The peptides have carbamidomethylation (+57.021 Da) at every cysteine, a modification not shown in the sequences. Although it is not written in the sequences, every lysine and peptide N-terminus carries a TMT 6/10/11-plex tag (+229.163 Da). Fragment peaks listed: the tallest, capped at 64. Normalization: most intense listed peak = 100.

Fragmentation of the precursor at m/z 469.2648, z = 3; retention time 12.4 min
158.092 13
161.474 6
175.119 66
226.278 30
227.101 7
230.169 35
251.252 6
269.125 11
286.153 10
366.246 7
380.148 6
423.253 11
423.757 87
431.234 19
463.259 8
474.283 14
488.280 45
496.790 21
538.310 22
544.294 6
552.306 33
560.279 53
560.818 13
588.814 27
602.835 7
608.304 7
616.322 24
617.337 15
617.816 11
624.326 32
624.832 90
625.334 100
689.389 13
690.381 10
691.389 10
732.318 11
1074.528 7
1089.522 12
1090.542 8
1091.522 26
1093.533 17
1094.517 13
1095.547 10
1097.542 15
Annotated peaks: {"y1": 175.12, "y3": 431.23, "y4": 560.28, "y6": 732.32, "b3²⁺": 366.25, "b4²⁺": 423.76, "b5²⁺": 488.28, "b6²⁺": 552.31, "y1-NH3": 158.09, "y2-NH3": 286.15, "parent-H2O³⁺": 463.26, "cleaved tag": 230.17}
What it could be:
1. SKGDEQQR - almost certain, 99%
Formula: C52[13C]8H102N16[15N]2O20
Calculated mass: 1404.7727 Da
Mass error: -0.1 ppm
Intensity explained: 39%
Backbone bonds with an ion: 6 of 7
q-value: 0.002
From protein: Protein furry homolog-like (FRYL, O94915)
Order taken from the database: S1-K2

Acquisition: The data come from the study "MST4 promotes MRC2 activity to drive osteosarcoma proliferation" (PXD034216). The analysed material came from Homo sapiens. Experimental condition: strain: SaOS-2; material: osteosarcoma cells; tmt mix: MST4 overexpression and empty vector control, three replicates each. Peptides were produced with trypsin as the protease. Fragmentation was carried out by HCD, with Orbitrap Fusion as the instrument.